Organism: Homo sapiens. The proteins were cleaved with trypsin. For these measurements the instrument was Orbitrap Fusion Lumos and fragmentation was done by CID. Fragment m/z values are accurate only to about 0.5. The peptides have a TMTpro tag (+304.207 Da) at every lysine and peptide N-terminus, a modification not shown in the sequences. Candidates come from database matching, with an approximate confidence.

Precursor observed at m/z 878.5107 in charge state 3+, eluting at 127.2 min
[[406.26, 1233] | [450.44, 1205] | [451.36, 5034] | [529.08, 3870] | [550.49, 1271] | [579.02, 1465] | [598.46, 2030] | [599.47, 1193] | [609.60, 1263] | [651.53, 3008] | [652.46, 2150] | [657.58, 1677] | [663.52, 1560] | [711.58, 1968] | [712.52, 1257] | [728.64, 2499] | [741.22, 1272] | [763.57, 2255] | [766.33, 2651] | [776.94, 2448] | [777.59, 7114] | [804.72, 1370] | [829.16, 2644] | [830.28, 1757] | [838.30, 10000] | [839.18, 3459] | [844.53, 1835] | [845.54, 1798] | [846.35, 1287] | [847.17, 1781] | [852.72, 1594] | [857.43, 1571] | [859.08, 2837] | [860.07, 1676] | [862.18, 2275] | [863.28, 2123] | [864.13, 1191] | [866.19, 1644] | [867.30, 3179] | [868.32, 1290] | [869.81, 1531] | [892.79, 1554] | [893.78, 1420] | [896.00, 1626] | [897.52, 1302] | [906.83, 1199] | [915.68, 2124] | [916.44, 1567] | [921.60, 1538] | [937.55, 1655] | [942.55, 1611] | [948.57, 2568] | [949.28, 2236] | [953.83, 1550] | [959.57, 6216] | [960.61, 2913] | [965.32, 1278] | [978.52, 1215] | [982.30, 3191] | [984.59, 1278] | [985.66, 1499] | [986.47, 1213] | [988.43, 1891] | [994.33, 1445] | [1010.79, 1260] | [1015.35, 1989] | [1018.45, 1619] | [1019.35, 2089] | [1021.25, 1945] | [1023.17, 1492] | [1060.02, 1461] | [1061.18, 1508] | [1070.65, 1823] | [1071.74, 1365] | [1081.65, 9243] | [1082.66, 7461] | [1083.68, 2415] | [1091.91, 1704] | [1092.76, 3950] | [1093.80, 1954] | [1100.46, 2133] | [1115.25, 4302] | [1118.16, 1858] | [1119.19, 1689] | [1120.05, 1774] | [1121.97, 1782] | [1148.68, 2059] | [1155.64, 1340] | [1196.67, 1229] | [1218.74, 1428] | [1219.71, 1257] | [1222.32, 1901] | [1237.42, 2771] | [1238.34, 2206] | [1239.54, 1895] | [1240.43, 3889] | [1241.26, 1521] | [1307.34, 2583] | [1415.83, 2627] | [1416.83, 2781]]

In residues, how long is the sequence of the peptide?
Residue count: 18.

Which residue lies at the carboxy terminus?
Lysine [K].

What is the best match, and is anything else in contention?
#1 TPLLDDPVFIHPSSVLFK [0.99]

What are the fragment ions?
b1: 406.26
y1: 451.36
y2: 598.46
y3: 711.58
b11^2+: 776.94
y12^2+: 838.30
b5: 844.53
y5: 897.52
b6: 959.57
b6 iso1: 960.61
y6: 984.59
y7: 1081.65
y7 iso1: 1082.66
b8: 1155.64
y8: 1218.74
y8 iso1: 1219.71
b10: 1415.83
b10 iso1: 1416.83